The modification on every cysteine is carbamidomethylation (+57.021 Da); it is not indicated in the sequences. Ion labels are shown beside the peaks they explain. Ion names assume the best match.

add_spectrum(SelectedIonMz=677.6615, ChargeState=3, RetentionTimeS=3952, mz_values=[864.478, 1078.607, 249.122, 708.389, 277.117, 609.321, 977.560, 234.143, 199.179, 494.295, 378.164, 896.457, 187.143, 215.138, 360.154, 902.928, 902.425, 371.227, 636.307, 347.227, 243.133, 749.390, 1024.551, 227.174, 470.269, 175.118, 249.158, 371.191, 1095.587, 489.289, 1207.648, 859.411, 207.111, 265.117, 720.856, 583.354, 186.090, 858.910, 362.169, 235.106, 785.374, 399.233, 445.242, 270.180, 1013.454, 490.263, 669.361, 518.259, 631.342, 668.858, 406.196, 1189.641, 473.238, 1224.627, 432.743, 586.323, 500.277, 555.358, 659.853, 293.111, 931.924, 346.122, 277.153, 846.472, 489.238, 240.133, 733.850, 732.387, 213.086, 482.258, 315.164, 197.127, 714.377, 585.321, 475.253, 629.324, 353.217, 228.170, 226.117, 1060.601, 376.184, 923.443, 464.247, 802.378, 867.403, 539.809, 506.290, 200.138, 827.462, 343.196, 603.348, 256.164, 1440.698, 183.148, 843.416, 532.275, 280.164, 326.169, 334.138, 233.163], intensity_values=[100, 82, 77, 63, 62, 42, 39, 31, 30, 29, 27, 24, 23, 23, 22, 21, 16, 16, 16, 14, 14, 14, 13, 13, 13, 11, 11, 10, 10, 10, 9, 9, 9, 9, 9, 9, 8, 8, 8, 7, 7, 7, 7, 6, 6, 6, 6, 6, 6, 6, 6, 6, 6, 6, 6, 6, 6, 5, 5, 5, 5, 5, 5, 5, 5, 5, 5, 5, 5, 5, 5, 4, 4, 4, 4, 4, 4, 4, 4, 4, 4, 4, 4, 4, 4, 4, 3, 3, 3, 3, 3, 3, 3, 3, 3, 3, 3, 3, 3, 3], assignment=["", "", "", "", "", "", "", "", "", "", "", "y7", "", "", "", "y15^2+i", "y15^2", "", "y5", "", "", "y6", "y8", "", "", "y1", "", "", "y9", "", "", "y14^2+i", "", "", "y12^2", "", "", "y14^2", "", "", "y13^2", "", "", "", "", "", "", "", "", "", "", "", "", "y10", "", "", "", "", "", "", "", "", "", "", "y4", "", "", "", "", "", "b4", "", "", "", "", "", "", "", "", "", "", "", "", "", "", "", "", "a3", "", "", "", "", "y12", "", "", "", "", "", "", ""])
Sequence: GGISFESEEAKFIFNAER (confidence 90%)
Elemental formula: C91H135N23O30 | Theoretical neutral mass: 2029.9745 Da | Precursor mass error: -5.8 ppm | Share of listed intensity explained: 14% | Backbone bonds with an ion: 12 of 17

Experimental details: Peptides were produced with trypsin as the protease. Data were collected with HCD fragmentation on Orbitrap Fusion Lumos.